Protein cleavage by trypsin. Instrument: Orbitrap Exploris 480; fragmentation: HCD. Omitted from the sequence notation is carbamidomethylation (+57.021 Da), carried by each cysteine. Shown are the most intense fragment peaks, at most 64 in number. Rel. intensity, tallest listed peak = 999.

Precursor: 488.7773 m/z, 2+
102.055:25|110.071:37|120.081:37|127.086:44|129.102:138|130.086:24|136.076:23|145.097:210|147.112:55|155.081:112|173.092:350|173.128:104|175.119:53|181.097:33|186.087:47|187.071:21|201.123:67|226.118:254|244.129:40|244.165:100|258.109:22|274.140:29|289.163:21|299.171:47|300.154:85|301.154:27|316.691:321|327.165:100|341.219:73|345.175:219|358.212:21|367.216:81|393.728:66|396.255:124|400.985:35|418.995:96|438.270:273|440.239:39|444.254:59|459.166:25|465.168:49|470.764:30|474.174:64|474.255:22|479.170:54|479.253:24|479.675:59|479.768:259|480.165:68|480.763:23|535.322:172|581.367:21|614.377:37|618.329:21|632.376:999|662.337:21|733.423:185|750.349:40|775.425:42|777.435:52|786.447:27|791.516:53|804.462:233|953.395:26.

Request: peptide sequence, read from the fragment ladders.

The neutral mass calculated from the precursor m/z 488.7773 and charge 2+ is 975.540 Da.

From a start of water plus a proton (19.018), the y ions read from the C-terminal end:
y1 147.112: +128.094 = K
y2 244.165: +97.053 = P
y3 341.219: +97.054 = P
y4 438.270: +97.051 = P
y5 535.322: +97.052 = P
y6 632.376: +97.054 = P
y7 733.423: +101.047 = T
y8 804.462: +71.039 = A
From the final y ion to the whole peptide (MH+): 172.09 = a mass that would fit A + T

Series: b; read from: N-terminus; start: a proton (1.007):
b2 173.092: +172.085 = a mass that would fit A + T
b3 244.129: +71.037 = A
b4 345.175: +101.046 = T

From these steps alone: [172.085]ATPPPPPK.

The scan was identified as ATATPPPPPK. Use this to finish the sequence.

172.085 = AT (calculated 172.085)
Calculated mass 975.539 Da; observed 975.540 Da.

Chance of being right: 99%
Fragment matches:
129.10: y1-H2O
130.09: y1-NH3
145.10: a2
147.11: y1
155.08: b2-H2O
173.09: b2
226.12: b3-H2O
244.13: b3
244.17: y2
274.14: internal TAT
316.69: y6^2+
327.17: b4-H2O
341.22: y3
345.18: b4
358.21: y7-H2O^2+
367.22: y7^2+
393.73: y8-H2O^2+
438.27: y4
444.25: y9-H2O^2+
479.77: precursor-H2O^2+
535.32: y5
618.33: b7-H2O
632.38: y6
733.42: y7
786.45: y8-H2O
804.46: y8